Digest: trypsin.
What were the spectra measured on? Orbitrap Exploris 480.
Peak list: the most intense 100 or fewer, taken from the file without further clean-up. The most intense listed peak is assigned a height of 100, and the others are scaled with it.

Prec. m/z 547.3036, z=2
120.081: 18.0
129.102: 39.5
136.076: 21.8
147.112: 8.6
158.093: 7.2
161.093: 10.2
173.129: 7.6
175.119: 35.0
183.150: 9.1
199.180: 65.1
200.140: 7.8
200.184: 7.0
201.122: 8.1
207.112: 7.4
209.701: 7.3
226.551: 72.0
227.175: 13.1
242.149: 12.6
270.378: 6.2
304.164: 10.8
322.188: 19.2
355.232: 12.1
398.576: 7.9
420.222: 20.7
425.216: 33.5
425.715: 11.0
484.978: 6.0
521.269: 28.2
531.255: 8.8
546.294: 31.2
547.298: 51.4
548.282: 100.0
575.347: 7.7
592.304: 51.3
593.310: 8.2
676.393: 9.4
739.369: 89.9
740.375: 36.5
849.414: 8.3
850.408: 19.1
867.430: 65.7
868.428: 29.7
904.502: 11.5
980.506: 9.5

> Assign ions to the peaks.
mz,ion
739.369,y7
867.430,y8
199.180,a2
592.304,y6
740.375,y7 M+1
175.119,y1
425.216,y8-H2O++
868.428,y8 M+1
521.269,y5
420.222,y4
850.408,y8-NH3
120.081,Imm-F
227.175,b2
242.149,internal LQ
355.232,b3
425.715,y8-H2O++ M+1
980.506,y9
849.414,y8-H2O
593.310,y6 M+1
158.093,y1-NH3
200.184,a2 M+1

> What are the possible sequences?
LLQFATGTSR
Probability: 99%

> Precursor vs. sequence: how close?
The deviation from the calculated m/z of 547.3037 is -0.1 ppm.